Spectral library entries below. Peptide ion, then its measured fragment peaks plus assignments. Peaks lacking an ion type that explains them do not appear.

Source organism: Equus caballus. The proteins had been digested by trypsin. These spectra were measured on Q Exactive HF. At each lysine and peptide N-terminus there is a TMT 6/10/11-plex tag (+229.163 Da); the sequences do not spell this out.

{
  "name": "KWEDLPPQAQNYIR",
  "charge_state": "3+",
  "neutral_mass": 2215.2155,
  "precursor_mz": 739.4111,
  "ms2": [[1443.720,30,"y12"],[1199.651,126,"y10"],[1130.661,73,"b5"],[1102.666,40,"a5"],[1086.568,281,"y9"],[1069.541,39,"y9-17"],[1017.576,204,"b4"],[989.515,324,"y8"],[892.463,60,"y7"],[764.404,91,"y6"],[762.431,33,"b9^2"],[726.915,37,"b8^2"],[614.360,96,"b6^2"],[587.427,40,"b1"],[565.833,195,"b5^2"],[543.788,132,"y9^2"],[509.292,999,"b4^2"],[495.261,69,"y8^2"],[451.778,78,"b3^2"],[323.171,30,"int. PPQ"],[294.217,46,"b1^2"],[288.202,54,"y2"],[230.170,779,"tag ion"],[175.119,155,"y1"],[136.076,60,"imm Y"]]
}
P(correct): 99%

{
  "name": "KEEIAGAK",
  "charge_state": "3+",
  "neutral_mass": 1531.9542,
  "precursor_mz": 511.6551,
  "ms2": [[1086.651,56,"b6"],[1029.634,47,"b5"],[958.594,59,"b4"],[946.540,98,"y7"],[845.514,114,"b3"],[817.499,91,"y6"],[688.455,106,"y5"],[579.349,54,"b7^2"],[575.371,424,"y4"],[543.830,124,"b6^2"],[515.321,179,"b5^2"],[504.334,362,"y3"],[479.802,162,"b4^2"],[447.312,83,"y2"],[423.260,707,"b3^2"],[376.275,295,"y1"],[358.738,218,"b2^2"],[230.170,999,"tag ion"]]
}
P(correct): 99%

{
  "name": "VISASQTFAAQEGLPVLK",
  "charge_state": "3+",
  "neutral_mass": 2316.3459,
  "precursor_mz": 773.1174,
  "ms2": [[1205.668,69,"b10"],[1134.636,120,"b9"],[1063.598,75,"b8"],[916.528,178,"b7"],[898.520,156,"b7-18"],[855.586,109,"y6"],[815.482,132,"b6"],[687.424,103,"b5"],[685.480,821,"y4"],[600.391,145,"b4"],[588.427,78,"y3"],[529.354,75,"b3"],[489.359,573,"y2"],[376.275,931,"y1"],[329.238,176,"b1"],[301.243,94,"a1"],[230.170,999,"tag ion"],[120.081,341,"imm F"]]
}
P(correct): 99%

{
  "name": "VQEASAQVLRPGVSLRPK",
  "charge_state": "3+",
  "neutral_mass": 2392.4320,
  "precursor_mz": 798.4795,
  "ms2": [[1334.844,31,"y10-17"],[1221.765,25,"y9-17"],[1155.649,28,"b9"],[1082.695,326,"y8"],[1065.658,44,"y8-17"],[1042.571,52,"b8"],[1033.107,255,"y17^2"],[1024.596,73,"y17-17^2"],[969.078,90,"y16^2"],[961.063,46,"b16^2"],[960.568,36,"y16-17^2"],[943.504,106,"b7"],[904.557,119,"y15^2"],[896.044,27,"y15-17^2"],[869.036,32,"y14^2"],[825.521,28,"y13^2"],[815.445,41,"b6"],[792.809,999,"precursor-17^3"],[792.480,68,"precursor-18^3"],[744.408,65,"b5"],[657.377,75,"b4"],[656.382,145,"b10^2"],[611.384,23,"y9-17^2"],[586.340,92,"b3"],[558.344,41,"a3"],[541.847,51,"y8^2"],[473.328,184,"y2"],[457.297,87,"b2"],[376.275,37,"y1"],[329.238,268,"b1"],[301.243,182,"a1"],[230.170,484,"tag ion"],[112.087,27,"imm R-17"]]
}
P(correct): 99%

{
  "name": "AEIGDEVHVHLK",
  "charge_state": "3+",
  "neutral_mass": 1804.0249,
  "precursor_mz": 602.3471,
  "ms2": [[1080.550,49,"b8"],[1052.557,17,"a8"],[943.492,309,"b7"],[915.498,67,"a7"],[862.544,31,"y5"],[844.424,425,"b6"],[816.429,63,"a6"],[725.486,120,"y4"],[715.382,259,"b5"],[626.418,372,"y3"],[600.356,34,"b4"],[590.311,18,"b9^2"],[543.334,54,"b3"],[540.779,81,"b8^2"],[515.339,14,"a3"],[489.359,343,"y2"],[431.777,30,"y5^2"],[430.250,87,"b2"],[402.255,17,"a2"],[376.275,402,"y1"],[366.177,19,"int. EVH"],[363.247,23,"y4^2"],[313.712,108,"y3^2"],[301.207,37,"b1"],[273.212,20,"a1"],[251.150,45,"int. HL"],[237.134,107,"int. VH"],[230.170,319,"tag ion"],[223.155,47,"int. HL-28"],[209.139,104,"int. VH-28"],[110.072,999,"imm H"]]
}
P(correct): 99%